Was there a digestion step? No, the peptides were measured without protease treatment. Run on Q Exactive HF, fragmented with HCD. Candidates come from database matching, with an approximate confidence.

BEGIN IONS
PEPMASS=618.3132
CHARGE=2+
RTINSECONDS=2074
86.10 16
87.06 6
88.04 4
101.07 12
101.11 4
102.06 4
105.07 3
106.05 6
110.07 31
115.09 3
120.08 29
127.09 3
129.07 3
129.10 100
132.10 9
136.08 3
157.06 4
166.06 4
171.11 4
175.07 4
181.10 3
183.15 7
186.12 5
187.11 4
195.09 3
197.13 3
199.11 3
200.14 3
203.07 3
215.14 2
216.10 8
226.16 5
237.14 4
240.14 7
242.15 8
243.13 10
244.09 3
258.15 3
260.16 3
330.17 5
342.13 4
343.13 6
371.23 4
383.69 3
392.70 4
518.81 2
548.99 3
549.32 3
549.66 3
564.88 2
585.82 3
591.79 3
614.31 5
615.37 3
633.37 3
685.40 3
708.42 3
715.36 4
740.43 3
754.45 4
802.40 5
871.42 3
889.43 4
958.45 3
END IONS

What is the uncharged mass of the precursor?
Neutral mass: 1234.612 Da; formula: (m/z − 1.00728) × 2.

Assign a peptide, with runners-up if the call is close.
#1 KEINETSSSQL | firm

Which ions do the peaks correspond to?
| m/z | ion |
|---|---|
| 86.10 | L/I immonium |
| 101.07 | Q immonium |
| 243.13 | y2-NH3 |
| 132.10 | y1 |
| 242.15 | y2-H2O |
| 240.14 | b2-H2O |
| 87.06 | N immonium |
| 330.17 | y3-NH3 |
| 614.31 | b5 |
| 802.40 | b7 |
| 102.06 | E immonium |
| 101.11 | a1 |
| 392.70 | b7-H2O++ |
| 371.23 | b3 |
| 889.43 | b8 |
| 715.36 | b6 |
| 260.16 | y2 |
| 871.42 | b8-H2O |
| 958.45 | b9-H2O |
| 258.15 | b2 |

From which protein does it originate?
Threonine synthase-like 1 (THNSL1, Q8IYQ7), residues 682 to 692.

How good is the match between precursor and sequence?
By calculation the m/z is 618.3093, which means an error of +6.3 ppm.

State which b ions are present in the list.
b2, b3, b5, b6, b7 and b8.